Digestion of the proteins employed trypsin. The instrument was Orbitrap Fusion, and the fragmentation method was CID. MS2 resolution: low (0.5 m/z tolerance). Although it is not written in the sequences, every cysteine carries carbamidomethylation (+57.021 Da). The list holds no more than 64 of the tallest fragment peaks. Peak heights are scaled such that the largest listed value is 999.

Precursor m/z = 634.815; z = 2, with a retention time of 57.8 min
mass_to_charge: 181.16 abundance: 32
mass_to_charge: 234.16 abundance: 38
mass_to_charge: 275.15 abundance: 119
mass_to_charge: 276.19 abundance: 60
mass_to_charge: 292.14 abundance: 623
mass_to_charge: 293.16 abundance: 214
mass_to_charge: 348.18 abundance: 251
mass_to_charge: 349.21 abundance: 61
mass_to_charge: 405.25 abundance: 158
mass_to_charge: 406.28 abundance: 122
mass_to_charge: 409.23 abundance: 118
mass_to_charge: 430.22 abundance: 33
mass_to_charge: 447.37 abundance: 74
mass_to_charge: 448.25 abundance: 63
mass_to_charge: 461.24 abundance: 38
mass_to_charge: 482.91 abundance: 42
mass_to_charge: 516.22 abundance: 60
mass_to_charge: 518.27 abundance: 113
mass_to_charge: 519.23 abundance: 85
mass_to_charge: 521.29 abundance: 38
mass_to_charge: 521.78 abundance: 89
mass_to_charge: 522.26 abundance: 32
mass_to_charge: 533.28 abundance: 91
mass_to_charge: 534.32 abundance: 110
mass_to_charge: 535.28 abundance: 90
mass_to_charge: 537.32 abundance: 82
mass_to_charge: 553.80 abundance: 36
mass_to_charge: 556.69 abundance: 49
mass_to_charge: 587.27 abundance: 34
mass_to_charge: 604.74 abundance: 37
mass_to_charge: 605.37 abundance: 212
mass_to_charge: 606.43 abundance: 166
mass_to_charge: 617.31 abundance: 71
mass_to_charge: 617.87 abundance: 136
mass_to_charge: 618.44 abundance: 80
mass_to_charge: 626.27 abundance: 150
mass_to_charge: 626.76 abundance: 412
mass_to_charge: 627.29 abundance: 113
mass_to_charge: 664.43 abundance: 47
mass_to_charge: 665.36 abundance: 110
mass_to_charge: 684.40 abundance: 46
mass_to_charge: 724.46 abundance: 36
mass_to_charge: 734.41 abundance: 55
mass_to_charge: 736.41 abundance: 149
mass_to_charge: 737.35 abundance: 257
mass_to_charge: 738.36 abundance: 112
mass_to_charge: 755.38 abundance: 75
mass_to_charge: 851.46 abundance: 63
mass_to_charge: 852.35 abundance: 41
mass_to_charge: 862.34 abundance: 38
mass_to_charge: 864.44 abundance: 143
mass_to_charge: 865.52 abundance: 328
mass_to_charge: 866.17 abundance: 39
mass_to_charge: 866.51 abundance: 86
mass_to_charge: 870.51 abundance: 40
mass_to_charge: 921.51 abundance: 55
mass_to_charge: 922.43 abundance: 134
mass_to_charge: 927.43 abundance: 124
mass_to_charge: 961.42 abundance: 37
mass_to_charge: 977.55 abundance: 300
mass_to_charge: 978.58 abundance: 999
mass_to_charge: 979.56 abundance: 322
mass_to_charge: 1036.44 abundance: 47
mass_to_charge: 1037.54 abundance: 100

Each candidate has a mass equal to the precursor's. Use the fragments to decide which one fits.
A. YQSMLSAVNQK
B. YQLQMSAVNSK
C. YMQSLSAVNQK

B, namely YQLQMSAVNSK.

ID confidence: 0.99
Fragment assignments: y2+ = 234.16 | b2-NH3+ = 275.15 | b2+ = 292.14 | y3+ = 348.18 | b3+ = 405.25 | y4-NH3+ = 430.22 | y4+ = 447.37 | b4-NH3+ = 516.22 | y5+ = 518.27 | b4+ = 533.28 | y6-H2O+ = 587.27 | y6+ = 605.37 | precursor-NH3++ = 626.76 | b5+ = 664.43 | b6-NH3+ = 734.41 | y7+ = 736.41 | y8+ = 864.44 | b8+ = 921.51 | y9+ = 977.55